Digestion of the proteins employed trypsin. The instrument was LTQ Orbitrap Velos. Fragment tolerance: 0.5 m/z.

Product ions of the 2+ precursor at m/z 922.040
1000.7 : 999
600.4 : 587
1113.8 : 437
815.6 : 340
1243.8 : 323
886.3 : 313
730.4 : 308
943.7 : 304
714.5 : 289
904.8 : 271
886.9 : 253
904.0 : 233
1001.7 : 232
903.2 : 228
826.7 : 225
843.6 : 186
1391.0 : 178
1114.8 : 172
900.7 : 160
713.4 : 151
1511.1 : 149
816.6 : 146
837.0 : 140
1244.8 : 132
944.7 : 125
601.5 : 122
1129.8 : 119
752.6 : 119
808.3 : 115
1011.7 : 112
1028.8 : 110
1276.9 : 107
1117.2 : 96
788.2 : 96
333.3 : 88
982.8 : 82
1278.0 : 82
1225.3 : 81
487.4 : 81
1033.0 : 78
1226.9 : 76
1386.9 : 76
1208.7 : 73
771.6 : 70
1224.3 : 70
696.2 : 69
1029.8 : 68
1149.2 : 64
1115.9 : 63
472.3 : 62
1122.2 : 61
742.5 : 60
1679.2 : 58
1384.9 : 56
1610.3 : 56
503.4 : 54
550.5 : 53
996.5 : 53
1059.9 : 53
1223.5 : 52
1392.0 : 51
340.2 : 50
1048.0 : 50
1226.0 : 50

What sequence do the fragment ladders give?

The neutral mass calculated from the precursor m/z 922.040 and charge 2+ is 1842.065 Da.

y fragments, read from the C-terminus, starting with one water and one proton (19.018):
y ion 333.3: +314.3 = a gap that may be K/Q + W (this step gives no order)
y ion 503.4: +170.1 = a gap that may be A + V, or G + L/I (this step gives no order)
y ion 600.4: +97.0 = P
y ion 714.5: +114.1 = N
y ion 815.6: +101.1 = T
y ion 886.3: +70.7 = A
y ion 943.7: +57.4 = G
y ion 1000.7: +57.0 = G
y ion 1113.8: +113.1 = L/I
y ion 1276.9: +163.1 = Y
y ion 1391.0: +114.1 = N
Spacing between the final y ion and MH+: 452.1 = residues not identified by this step

b ladder (N-terminus first), start = proton (1.007):
b ion 340.2: +339.2 = residues not identified by this step
b ion 730.4: +390.2 = residues not identified by this step
b ion 843.6: +113.2 = L/I
b ion 900.7: +57.1 = G
b ion 1028.8: +128.1 = a gap that may be K/Q, or A + G (this step gives no order)
b ion 1129.8: +101.0 = T
b ion 1243.8: +114.0 = N
b ion 1511.1: +267.3 = residues not identified by this step
b ion 1610.3: +99.2 = V
Spacing between the final b ion and MH+ minus water: 214.8 = a gap that may be K/Q + S, or N + T (this step gives no order)

b 340.2 plus y 1391.0 differs from the neutral mass plus two protons by 112.9 = L/I

Sequence with mass gaps: (339.2 Da)LNYLGGATNP(170.1 Da)V(214.8 Da). Leu and Ile weigh the same, so both are written L.

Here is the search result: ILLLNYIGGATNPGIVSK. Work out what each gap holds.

The gap of 339.2 is ILL, calculated 339.252.
The gap of 170.1 is GI, calculated 170.106.
The gap of 214.8 is SK, calculated 215.127.
Its calculated mass is 1842.061 Da, and the precursor gives 1842.065.

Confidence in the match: near certain
Matched peaks: y3 (333.3), b3 (340.2), y10^2+ (472.3), y5 (503.4), b5-NH3 (550.5), y6 (600.4), y6 isotope (601.5), y14^2+ (696.2), b6-NH3 (713.4), y7 (714.5), b6 (730.4), y15^2+ (752.6), y8 (815.6), y8 isotope (816.6), b7-NH3 (826.7), b7 (843.6), y9 (886.3), b8 (900.7), y10 (943.7), y10 isotope (944.7), y11-H2O (982.8), y11 (1000.7), y11 isotope (1001.7), b10-NH3 (1011.7), b10 (1028.8), b10 isotope (1029.8), y12 (1113.8), y12 isotope (1114.8), b11 (1129.8), b12-H2O (1226.0), b12-NH3 (1226.9), b12 (1243.8), b12 isotope (1244.8), y13 (1276.9), y13 isotope (1278.0), y14 (1391.0), y14 isotope (1392.0), b15 (1511.1), b16 (1610.3), b17-H2O (1679.2)